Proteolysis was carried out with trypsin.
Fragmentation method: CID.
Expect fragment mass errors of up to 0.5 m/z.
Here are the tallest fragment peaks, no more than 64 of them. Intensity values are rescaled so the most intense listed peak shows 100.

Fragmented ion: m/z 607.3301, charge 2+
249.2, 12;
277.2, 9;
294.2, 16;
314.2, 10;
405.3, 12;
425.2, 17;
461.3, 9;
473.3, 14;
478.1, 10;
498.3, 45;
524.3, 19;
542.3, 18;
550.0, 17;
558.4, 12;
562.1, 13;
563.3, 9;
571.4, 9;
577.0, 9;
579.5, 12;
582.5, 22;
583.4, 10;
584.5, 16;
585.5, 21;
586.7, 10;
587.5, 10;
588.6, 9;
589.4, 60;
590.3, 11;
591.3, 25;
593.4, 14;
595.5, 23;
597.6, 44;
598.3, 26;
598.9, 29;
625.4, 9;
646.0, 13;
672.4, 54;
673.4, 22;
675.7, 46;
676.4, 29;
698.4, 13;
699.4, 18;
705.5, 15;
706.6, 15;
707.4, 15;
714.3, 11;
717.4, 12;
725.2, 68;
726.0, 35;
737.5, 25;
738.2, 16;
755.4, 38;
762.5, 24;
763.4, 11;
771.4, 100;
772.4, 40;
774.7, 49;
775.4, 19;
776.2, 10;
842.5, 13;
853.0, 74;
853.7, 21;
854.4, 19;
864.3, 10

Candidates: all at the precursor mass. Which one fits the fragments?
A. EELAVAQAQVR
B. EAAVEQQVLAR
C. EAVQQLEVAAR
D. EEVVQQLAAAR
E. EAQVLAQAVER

The answer is A.

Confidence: 99%
Ion assignments: 473.3 y4, 672.4 y6, 771.4 y7, 842.5 y8, 542.3 b5, 425.2 b4-H2O, 524.3 b5-H2O, 598.3 prec-H2O++, 673.4 y6 iso1, 772.4 y7 iso1